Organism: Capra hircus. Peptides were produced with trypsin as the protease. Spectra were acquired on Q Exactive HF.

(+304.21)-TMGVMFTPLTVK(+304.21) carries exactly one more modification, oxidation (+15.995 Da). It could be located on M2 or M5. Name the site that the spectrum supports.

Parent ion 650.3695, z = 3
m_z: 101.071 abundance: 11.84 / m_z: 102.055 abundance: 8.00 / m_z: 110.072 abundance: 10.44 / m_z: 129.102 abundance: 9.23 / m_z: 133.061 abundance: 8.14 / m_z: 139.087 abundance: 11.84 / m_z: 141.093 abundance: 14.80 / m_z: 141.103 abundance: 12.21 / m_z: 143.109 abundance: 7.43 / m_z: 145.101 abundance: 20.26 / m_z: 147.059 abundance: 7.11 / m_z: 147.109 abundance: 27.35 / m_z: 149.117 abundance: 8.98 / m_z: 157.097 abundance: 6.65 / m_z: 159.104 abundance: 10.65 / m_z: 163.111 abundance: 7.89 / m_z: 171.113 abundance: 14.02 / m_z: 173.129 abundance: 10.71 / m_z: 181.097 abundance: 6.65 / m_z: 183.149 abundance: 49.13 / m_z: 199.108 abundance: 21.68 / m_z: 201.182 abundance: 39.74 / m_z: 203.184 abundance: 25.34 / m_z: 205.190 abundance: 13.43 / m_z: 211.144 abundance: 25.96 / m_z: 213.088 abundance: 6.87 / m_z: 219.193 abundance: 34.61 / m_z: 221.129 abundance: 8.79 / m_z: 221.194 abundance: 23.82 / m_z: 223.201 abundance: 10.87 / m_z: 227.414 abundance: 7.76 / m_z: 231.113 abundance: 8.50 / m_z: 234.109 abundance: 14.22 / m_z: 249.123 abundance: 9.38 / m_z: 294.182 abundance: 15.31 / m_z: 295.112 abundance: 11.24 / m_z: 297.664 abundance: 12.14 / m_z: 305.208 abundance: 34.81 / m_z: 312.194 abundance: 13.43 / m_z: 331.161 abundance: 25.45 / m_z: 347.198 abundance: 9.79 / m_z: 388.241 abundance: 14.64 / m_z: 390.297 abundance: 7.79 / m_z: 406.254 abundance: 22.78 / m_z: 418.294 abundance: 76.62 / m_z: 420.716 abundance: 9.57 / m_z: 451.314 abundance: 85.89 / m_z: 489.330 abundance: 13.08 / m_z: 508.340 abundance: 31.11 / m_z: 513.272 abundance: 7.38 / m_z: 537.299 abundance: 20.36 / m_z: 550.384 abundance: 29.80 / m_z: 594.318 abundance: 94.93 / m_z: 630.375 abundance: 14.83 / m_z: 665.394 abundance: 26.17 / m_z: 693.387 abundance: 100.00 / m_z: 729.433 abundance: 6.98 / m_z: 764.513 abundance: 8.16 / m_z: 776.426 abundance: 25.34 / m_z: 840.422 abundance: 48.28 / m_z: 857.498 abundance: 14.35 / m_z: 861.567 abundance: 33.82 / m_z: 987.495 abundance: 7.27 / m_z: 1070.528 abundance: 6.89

b2 at 537.299, b3 at 594.318 and b4 at 693.387 can be matched with the modification on M5, but not with it on M2. The site of modification is M5; the peptide is (+304.21)-TMGVM(+15.99)FTPLTVK(+304.21).

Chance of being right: 0.99
Peaks accounted for: y1 at 451.314; y2 at 550.384; y4 at 764.513; y5 at 861.567; b1 at 406.254; b2 at 537.299; b3 at 594.318; b4 at 693.387; b5 at 840.422; b6 at 987.495; b5-CH4SO at 776.426; b7-H2O at 1070.528; a4 at 665.394; tag ion at 305.208